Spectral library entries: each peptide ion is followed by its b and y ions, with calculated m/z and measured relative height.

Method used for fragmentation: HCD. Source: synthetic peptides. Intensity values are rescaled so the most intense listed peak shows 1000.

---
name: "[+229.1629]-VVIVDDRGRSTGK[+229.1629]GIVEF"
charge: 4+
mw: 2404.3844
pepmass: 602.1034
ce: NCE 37
mz_values: [166.086, 329.239, 428.307, 512.633, 541.391, 550.976, 564.303, 640.460, 690.396, 693.058, 755.486, 870.513]
intensity_values: [62, 62, 77, 185, 92, 1000, 31, 31, 31, 31, 338, 31]
ion: ["y1", "b1", "b2", "y12(3+)", "b3", "y13(3+)", "y5", "b4", "y11(2+)", "y17(3+)", "b5", "b6"]

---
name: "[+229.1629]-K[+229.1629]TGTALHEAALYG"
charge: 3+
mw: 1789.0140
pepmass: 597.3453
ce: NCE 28
mz_values: [239.103, 459.295, 515.837, 584.366, 648.887, 684.406, 719.925, 776.467]
intensity_values: [857, 143, 714, 571, 429, 571, 1000, 429]
ion: ["y2", "b5(2+)", "b6(2+)", "b7(2+)", "b8(2+)", "b9(2+)", "b10(2+)", "b11(2+)"]

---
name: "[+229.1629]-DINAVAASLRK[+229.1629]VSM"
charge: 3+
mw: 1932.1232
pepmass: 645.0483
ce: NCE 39
mz_values: [150.058, 237.090, 345.197, 458.281, 525.321, 572.324, 620.864, 643.361, 645.892, 681.410, 693.417, 738.432, 742.430, 794.974, 813.467, 884.504, 1191.708, 1361.814]
intensity_values: [47, 59, 741, 247, 59, 577, 141, 1000, 94, 118, 224, 224, 424, 447, 294, 153, 165, 71]
ion: ["y1", "y2", "b1", "b2", "y7(2+)", "b3", "b10(2+)", "b4", "y10(2+)", "y11(2+)", "y4", "y12(2+)", "b5", "y13(2+)", "b6", "b7", "y9", "y11"]

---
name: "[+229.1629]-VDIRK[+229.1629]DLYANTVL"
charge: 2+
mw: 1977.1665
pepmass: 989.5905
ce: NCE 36
mz_values: [231.170, 329.239, 444.266, 593.371, 649.913, 731.445, 766.964, 767.961, 823.985, 874.509, 924.043, 1185.736, 1534.915]
intensity_values: [80, 140, 430, 1000, 110, 280, 270, 430, 860, 440, 300, 100, 110]
ion: ["y2", "b1", "b2", "b6(2+)", "b7(2+)", "b8(2+)", "b9(2+)", "y11(2+)", "b10(2+)", "b11(2+)", "b12(2+)", "b6", "y11"]

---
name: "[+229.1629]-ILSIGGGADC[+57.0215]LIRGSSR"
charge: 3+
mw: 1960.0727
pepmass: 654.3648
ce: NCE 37
mz_values: [175.119, 262.151, 281.656, 338.198, 343.254, 349.183, 394.741, 406.204, 456.338, 474.756, 532.269, 543.370, 596.299, 624.809, 653.320, 656.454, 713.476, 753.378, 770.497, 778.445, 809.920, 827.519, 893.988, 898.556, 948.504, 1013.583, 1173.614, 1286.698]
intensity_values: [190, 20, 20, 30, 330, 20, 30, 180, 190, 1000, 30, 260, 10, 30, 150, 120, 60, 250, 40, 30, 290, 90, 60, 30, 30, 130, 20, 10]
ion: ["y1", "y2", "y5(2+)", "y6(2+)", "b1", "y3", "y7(2+)", "y4", "b2", "y8(2+)", "y9(2+)", "b3", "y11(2+)", "y12(2+)", "y13(2+)", "b4", "b5", "y15(2+)", "b6", "b13(2+)", "y16(2+)", "b7", "b16(2+)", "b8", "y8", "b9", "b10", "b11"]

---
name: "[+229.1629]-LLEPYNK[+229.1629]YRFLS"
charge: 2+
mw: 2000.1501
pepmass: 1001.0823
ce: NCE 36
mz_values: [343.254, 456.338, 522.303, 585.381, 658.903, 682.434, 685.367, 708.896, 740.434, 773.417, 818.485, 829.959, 845.497, 892.019, 948.561, 959.540, 1042.625, 1156.668, 1319.731, 1416.784, 1545.826, 1658.910]
intensity_values: [1000, 390, 40, 540, 10, 20, 30, 220, 30, 30, 100, 30, 20, 50, 80, 20, 40, 40, 20, 370, 70, 80]
ion: ["b1", "b2", "y4", "b3", "b7(2+)", "b4", "y5", "y9(2+)", "b8(2+)", "y10(2+)", "b9(2+)", "y11(2+)", "b5", "b10(2+)", "b11(2+)", "b6", "y6", "y7", "y8", "y9", "y10", "y11"]